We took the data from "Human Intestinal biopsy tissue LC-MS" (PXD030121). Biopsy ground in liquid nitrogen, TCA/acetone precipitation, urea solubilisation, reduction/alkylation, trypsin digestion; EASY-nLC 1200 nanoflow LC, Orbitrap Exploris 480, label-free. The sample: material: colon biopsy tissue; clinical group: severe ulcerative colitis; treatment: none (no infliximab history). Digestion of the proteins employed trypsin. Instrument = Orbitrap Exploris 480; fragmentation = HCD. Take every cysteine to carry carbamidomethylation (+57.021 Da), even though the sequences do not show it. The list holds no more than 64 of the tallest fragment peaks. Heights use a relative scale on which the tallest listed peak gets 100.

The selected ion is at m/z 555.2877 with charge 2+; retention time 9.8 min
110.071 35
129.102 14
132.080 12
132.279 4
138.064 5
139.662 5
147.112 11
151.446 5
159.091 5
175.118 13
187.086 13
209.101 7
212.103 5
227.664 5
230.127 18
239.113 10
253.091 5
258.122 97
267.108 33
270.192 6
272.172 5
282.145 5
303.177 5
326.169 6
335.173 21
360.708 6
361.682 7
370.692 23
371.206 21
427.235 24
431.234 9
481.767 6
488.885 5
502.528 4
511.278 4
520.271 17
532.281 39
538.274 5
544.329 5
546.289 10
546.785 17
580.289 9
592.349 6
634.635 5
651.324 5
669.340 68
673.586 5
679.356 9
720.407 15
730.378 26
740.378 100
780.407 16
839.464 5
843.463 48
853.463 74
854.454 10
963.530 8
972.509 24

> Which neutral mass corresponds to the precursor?
Neutral mass = 2 × (m/z − 1.00728) = 1108.561 Da.

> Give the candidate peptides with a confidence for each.
HEIGELQQR
ID confidence: 0.99

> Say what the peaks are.
843.46 = y_7 | 110.07 = imm(H) | 267.11 = b_2 | 730.38 = y_6 | 972.51 = y_8 | 175.12 = y_1 | 546.29 = prec-H2O^2 | 239.11 = a_2 | 431.23 = y_3 | 303.18 = y_2

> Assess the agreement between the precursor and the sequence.
The m/z calculates to 555.2885, so the error is -1.5 ppm.